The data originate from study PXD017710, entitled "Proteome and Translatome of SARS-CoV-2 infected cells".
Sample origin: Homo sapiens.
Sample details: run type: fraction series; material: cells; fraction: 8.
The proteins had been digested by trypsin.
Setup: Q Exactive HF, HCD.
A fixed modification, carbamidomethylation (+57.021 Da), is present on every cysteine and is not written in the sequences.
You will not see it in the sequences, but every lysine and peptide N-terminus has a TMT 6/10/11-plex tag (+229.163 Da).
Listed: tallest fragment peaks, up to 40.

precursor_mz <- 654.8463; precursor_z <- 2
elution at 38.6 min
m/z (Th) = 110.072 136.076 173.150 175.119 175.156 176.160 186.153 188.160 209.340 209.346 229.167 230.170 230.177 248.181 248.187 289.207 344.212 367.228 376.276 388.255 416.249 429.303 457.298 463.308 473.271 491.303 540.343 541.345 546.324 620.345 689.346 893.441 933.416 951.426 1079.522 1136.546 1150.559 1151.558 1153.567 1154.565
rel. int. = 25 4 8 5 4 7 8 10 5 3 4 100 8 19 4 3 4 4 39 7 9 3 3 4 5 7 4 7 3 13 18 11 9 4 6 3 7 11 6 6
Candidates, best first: {"WGTDEDK": "99%"}
Modified residues: only the fixed ones
Formula: C52[13C]8H91N11[15N]2O19
Mass error: +1.3 ppm
Intensity explained: 54%
Backbone bonds with an ion: 5 of 6
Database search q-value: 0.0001
Protein: Annexin A3 (ANXA3, P12429)
Protein positions: 190-196
Annotated peaks: 230.170 tag ion, 376.276 y_1, 388.255 a_1, 416.249 b_1, 473.271 b_2, 491.303 y_2, 546.324 a_3, 620.345 y_3, 689.346 b_4, 893.441 y_6, 933.416 b_6